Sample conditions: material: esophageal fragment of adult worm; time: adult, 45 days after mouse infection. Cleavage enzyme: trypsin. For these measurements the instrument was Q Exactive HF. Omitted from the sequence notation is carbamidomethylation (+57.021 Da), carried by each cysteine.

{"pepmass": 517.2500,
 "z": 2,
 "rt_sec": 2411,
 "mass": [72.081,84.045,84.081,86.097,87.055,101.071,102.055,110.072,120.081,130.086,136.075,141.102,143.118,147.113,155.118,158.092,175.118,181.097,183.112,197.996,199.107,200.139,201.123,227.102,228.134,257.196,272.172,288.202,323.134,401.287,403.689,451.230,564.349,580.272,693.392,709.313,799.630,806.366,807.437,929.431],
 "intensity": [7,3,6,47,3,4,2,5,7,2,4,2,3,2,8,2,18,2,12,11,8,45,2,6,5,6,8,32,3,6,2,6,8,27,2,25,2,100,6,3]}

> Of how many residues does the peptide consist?
8 amino acid residues.

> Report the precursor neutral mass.
Multiplying (m/z − 1.00728) by 2 gives a neutral mass of 1032.485 Da.

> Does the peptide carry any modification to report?
No, nothing to report.

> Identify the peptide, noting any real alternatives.
NLPEEFER
Probability correct: 99%

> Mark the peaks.
84.045 = imm E-H2O, 86.097 = imm L/I, 87.055 = a1, 102.055 = imm E, 120.081 = imm F, 158.092 = y1-NH3, 175.118 = y1, 200.139 = a2, 228.134 = b2, 403.689 = y6^2, 451.230 = y3, 580.272 = y4, 709.313 = y5, 806.366 = y6
Likely co-fragmented peptide: EPNEYILR/2 at m/z 517.27, with 227.102 = b2, 288.202 = y2, 401.287 = y3, 564.349 = y4, 693.392 = y5, 807.437 = y6